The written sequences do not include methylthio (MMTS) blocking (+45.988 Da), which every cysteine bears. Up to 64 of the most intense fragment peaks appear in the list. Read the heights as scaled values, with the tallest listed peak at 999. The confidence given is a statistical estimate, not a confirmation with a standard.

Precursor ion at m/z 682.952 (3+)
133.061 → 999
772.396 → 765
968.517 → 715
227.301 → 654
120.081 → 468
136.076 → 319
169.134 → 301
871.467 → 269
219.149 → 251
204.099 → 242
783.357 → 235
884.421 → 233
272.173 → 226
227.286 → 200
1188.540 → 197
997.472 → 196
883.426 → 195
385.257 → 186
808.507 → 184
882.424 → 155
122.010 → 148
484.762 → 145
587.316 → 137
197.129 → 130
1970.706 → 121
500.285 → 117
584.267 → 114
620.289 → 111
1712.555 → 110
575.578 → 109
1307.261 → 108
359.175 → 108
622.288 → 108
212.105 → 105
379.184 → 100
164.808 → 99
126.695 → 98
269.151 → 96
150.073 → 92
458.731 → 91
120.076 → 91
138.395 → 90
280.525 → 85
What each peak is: 272.17 (y2+), 385.26 (y3+), 500.29 (y4+), 587.32 (y5+), 772.40 (y7+), 871.47 (y8+), 968.52 (y9+), 484.76 (y9++), 219.15 (a2+), 584.27 (int. PVGQSD), 120.08 (immonium F)
Likeliest peptide: VFCCGQSCLPVGQSDIPR
Certainty: 0.90
PTMs: only the fixed ones
Chemical formula: C83H135N23O25S6
Bonds covered: 7 of 17
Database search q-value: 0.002

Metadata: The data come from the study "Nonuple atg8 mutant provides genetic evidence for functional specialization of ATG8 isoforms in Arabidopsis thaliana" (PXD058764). The sample analysed here came from Arabidopsis thaliana. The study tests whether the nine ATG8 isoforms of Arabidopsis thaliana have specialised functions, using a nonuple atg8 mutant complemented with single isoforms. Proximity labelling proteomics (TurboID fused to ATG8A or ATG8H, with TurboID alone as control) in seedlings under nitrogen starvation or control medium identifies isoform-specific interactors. Recorded for this sample: strain: Col-0; material: seedlings, 7-day-old; extract: streptavidin pull-down of biotinylated proteins, on-bead trypsin digest. The protease used was trypsin. Measured on Orbitrap Exploris 480 (HCD).